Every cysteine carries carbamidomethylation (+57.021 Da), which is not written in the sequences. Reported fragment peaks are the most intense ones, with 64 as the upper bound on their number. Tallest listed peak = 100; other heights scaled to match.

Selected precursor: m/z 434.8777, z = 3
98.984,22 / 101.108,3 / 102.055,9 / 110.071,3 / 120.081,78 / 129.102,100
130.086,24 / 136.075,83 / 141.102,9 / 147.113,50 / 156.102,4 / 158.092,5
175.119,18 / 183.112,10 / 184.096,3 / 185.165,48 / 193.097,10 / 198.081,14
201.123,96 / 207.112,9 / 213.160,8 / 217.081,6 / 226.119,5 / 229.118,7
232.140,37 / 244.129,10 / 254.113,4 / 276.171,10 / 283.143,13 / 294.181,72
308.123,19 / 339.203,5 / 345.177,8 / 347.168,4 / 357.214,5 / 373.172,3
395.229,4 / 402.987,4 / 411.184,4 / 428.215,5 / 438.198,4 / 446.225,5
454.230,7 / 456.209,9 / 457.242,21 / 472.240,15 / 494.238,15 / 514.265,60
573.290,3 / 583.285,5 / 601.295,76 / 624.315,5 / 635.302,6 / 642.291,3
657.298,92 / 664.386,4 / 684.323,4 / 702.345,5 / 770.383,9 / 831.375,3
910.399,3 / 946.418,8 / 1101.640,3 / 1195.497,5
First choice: DLKDETSGYFK, almost certain
Theoretical neutral mass: 1301.6139 Da; Mass error: -2.1 ppm; Backbone bonds with an ion: 8 of 10; Source protein: Annexin (G4VI63); Organism: Schistosoma mansoni; Observed mass: 1301.611 Da
Fragment matches:
- y1-H2O, 129.102
- a2, 201.123
- imm(Y), 136.075
- imm(F), 120.081
- y2, 294.181
- y4, 514.265
- y1, 147.113
- y1-NH3, 130.086
- y3, 457.242
- internal SGY, 308.123
- b4, 472.240
- y2-H2O, 276.171
- internal KD, 244.129
- imm(E), 102.055
- y8, 946.418
- b4-H2O, 454.230
- b2, 229.118
- b3-H2O, 339.203
- y5-H2O, 583.285
- b3, 357.214
- y6, 702.345
- b6-H2O, 684.323
- imm(K), 101.108
- internal KDE, 373.172
Further peaks fit a co-eluting peptide: VIYFDGR, charge 2, m/z 435.23; its peaks: y1 175.119, b2 213.160, y2 232.140, y3 347.168, y4 494.238, y5 657.298, y6 770.383

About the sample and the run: The material is from Schistosoma mansoni. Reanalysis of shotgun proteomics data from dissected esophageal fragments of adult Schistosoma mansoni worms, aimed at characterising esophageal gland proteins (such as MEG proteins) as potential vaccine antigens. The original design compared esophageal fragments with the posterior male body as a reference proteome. Proteins were proteolysed with trypsin. The instrument used was Q Exactive HF.